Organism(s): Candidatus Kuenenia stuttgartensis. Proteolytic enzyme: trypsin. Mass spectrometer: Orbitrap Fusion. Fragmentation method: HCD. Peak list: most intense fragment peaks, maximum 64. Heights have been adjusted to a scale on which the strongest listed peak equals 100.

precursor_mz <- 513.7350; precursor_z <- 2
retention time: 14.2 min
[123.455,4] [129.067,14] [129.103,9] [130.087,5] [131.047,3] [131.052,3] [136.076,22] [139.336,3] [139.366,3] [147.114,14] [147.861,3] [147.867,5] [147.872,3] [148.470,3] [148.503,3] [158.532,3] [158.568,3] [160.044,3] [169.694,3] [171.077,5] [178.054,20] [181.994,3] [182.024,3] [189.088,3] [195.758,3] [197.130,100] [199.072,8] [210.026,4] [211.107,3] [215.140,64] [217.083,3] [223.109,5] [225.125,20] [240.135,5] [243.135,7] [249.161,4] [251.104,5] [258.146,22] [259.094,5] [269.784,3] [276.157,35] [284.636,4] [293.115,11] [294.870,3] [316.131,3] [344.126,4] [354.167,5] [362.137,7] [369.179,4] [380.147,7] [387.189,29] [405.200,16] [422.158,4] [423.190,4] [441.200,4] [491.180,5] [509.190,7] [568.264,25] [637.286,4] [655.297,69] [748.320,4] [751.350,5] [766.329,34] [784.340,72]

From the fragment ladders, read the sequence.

With m/z 513.7350 and charge 2+, the precursor has a neutral mass of 1025.455 Da.

From the C-terminus, the y series, with water plus one proton (19.018) as its origin:
y1 147.114: +128.096 = K
y2 276.157: +129.043 = E
y3 405.200: +129.043 = E
y4 568.264: +163.064 = Y
y5 655.297: +87.033 = S
y6 784.340: +129.043 = E
From the last y ion up to MH+: 242.12 = a mass that would fit E + L/I, or K + N

These steps get as far as <gap 242.12>ESYEEK, leaving the gaps open.

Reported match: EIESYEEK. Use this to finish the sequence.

The gap of 242.12 is EI, calculated 242.127.
Whole peptide: calculated 1025.455 Da, measured 1025.455.

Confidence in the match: 99%
Peak labels: 129.103 is y1-H2O, 130.087 is y1-NH3, 136.076 is immonium Y, 147.114 is y1, 189.088 is int. ES-CO, 199.072 is int. ES-H2O, 215.140 is a2, 217.083 is int. ES, 223.109 is int. SY-CO, 225.125 is b2-H2O, 243.135 is b2, 251.104 is int. SY, 258.146 is y2-H2O, 259.094 is int. EE, 276.157 is y2, 284.636 is y4^2, 293.115 is int. YE, 354.167 is b3-H2O, 362.137 is int. ESY-H2O, 380.147 is int. ESY, 387.189 is y3-H2O, 405.200 is y3, 422.158 is int. YEE, 441.200 is b4-H2O, 509.190 is int. ESYE, 568.264 is y4, 637.286 is y5-H2O, 655.297 is y5, 766.329 is y6-H2O, 784.340 is y6